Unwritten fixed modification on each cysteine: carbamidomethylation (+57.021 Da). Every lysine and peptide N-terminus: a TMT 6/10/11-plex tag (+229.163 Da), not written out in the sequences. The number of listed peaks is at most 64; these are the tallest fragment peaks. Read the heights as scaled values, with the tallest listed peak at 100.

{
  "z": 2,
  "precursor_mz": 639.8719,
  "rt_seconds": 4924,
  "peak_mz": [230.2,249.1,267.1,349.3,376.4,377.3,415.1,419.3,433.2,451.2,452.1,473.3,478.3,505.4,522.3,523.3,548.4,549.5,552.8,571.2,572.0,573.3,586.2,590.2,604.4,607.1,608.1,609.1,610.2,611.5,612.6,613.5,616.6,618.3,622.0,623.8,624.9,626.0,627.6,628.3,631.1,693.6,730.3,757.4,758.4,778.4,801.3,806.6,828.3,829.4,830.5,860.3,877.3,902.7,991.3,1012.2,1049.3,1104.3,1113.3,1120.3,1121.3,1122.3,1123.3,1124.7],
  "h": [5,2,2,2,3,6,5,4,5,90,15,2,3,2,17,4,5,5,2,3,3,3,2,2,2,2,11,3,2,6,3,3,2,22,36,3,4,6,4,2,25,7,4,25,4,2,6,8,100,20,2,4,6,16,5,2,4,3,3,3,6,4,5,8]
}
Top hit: FTASGIANLR
P(correct): 0.99
Other contenders: -
Modifications: only the fixed ones | Calculated mass: 1277.7295 Da | Precursor error: -0.2 ppm | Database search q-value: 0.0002 | Protein: KAT8 regulatory NSL complex subunit 1 (KANSL1, Q7Z3B3) | Position in protein: 383-392 | Taxon: Homo sapiens
Peak annotations:
y4	473.3
y9	902.7
b1	377.3
b2	478.3
b3	549.5
b5	693.6
b6	806.6
b4-18	618.3
a1	349.3
parent-18^2	631.1

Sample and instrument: Sampled organism(s): Homo sapiens. Conditions of this sample: run type: fraction series; material: hiPSC-derived pancreatic endocrine cells and adult pancreatic islets (mixed in TMT pool); extract: basic pH reversed-phase peptide fraction. The digestion used trypsin. The instrument in this experiment was Orbitrap Fusion; ions were fragmented by CID. The fragment scans are low resolution (about ±0.5 m/z).